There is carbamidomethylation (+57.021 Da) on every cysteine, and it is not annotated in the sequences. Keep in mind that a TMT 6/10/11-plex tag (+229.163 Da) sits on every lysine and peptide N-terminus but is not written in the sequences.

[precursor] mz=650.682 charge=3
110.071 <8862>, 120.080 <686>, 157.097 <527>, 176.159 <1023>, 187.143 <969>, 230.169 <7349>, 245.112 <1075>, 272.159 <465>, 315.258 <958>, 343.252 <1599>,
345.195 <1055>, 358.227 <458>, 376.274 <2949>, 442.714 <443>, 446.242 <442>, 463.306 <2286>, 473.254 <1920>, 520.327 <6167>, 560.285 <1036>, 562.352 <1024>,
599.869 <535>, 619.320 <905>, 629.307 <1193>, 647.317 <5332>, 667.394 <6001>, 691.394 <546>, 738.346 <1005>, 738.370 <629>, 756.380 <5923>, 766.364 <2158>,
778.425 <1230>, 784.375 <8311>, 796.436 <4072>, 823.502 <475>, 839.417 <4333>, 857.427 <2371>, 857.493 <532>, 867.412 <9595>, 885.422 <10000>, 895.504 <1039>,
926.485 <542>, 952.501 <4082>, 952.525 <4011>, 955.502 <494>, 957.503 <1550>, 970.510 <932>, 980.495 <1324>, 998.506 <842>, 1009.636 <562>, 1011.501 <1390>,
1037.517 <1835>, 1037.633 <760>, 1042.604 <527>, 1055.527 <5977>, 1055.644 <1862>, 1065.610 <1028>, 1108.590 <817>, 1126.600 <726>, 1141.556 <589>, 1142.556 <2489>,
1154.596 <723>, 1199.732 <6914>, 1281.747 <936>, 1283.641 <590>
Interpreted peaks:
y1 +K 376.27
y2 +S 463.31
y3 +G 520.33
y4 +F 667.39
y5 +E 796.44
y6 +V 895.50
y7 +G 952.53
y8 +I 1065.61
b1 +Q 358.23
b2 +D 473.25
b3 +S 560.29
b4 +S 647.32
b5 +H 784.38
b6 +T 885.42
b7 +I 998.51
b8 +G 1055.53
b9 +V 1154.60
b10 +E 1283.64
y5-H2O 778.43
b4-H2O 629.31
b5-H2O 766.36
b6-H2O 867.41
b7-H2O 980.50
b8-H2O 1037.52
a4 619.32
a5 756.38
a6 857.43
a7 970.51
a9 1126.60
int(GV) 157.10
int(TIG) 272.16
immonium H 110.07
immonium F 120.08
cleaved tag 230.17
Best hit: QDSSHTIGVEFGSK - 0.99
Theoretical neutral mass: 1949.0260 Da
Explained intensity: 73%
Bond coverage: 13 of 13
Species: Nematostella vectensis
Stretches of unproven order: none

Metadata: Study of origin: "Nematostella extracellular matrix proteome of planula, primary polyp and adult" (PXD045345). organism=Nematostella vectensis. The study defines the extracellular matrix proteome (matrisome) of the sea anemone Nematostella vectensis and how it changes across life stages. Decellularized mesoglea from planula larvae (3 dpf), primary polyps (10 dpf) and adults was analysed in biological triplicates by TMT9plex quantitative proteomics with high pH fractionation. Conditions of this sample: material: decellularized mesoglea (extracellular matrix). Peptides were generated by digestion with trypsin. Spectra from Q Exactive.